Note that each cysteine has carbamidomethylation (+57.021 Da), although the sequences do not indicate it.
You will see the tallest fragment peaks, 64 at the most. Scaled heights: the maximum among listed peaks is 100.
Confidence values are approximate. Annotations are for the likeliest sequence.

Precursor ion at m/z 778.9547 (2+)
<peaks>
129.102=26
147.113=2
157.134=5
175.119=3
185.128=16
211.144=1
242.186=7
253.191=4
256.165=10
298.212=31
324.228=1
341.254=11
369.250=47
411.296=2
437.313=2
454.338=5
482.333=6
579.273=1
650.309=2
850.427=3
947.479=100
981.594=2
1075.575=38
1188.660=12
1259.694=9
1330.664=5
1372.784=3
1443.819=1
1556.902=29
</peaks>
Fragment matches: y9 at 947.479; b4 at 369.250; y10 at 1075.575; b3 at 298.212; precursor at 1556.902; b2 at 185.128; y11 at 1188.660; a4 at 341.254; internal-ALA at 256.165; y12 at 1259.694; internal-IK at 242.186; b5 at 482.333; a2 at 157.134; a5 at 454.338; y8 at 850.427; y1 at 175.119; y13 at 1372.784; y6 at 650.309; y5 at 579.273; y14 at 1443.819
Peptide: LALAIKPSLAAMAMR [high, 99%]
PTMs: none
Calculated mass: 1555.8942 Da
Intensity explained: 88%
Taxon: Nitrososphaera viennensis
Order not fixed by the main ion series: S8-L9, A11-M14

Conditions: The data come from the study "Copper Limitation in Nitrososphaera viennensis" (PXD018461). Organism(s): Nitrososphaera viennensis EN76. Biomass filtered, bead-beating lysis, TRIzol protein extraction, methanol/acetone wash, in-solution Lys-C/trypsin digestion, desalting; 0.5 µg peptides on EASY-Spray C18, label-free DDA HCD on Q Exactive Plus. Protein cleavage by trypsin. Note that the instrument was Q Exactive Plus. Note that fragments of known charge are reported as if singly charged.